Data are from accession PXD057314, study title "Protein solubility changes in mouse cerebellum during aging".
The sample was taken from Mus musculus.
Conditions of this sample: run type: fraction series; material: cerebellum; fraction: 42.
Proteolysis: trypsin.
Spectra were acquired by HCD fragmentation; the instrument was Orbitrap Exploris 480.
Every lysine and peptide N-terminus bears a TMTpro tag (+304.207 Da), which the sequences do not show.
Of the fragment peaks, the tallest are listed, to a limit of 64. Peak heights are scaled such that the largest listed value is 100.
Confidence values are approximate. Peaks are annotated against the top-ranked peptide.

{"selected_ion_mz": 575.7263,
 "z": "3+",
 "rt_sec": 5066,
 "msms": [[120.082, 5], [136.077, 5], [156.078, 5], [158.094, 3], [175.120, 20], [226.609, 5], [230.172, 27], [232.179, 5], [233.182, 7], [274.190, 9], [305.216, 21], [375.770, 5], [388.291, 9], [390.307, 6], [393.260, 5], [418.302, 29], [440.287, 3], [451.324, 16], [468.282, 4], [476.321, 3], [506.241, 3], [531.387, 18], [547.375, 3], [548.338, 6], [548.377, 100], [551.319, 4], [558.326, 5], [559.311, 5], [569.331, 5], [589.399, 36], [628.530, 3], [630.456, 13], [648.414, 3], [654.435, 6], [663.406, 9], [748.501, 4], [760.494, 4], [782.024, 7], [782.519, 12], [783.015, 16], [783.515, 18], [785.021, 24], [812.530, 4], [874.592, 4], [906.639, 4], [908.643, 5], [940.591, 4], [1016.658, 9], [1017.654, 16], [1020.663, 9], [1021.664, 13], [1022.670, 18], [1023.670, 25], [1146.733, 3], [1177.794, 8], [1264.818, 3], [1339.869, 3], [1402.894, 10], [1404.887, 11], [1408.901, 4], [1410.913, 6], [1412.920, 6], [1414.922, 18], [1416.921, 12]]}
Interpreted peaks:
- 451.324: y(1) +K
- 548.377: y(2) +P
- 663.406: y(3) +D
- 654.435: y(6)++ +LVK
- 418.302: b(1) +L
- 531.387: b(2) +L
- 630.456: b(3) +V
- 1177.794: b(5) +KD
- 589.399: b(5)++
- 390.307: a(1)
- 760.494: internal LVKD
- 305.216: intact tag
Peptide: LLVKDPK
Posterior probability: 99%
Modified residues: only the fixed ones
Mass error: +10.9 ppm
Explained intensity: 38%
Measured neutral mass: 1724.157 Da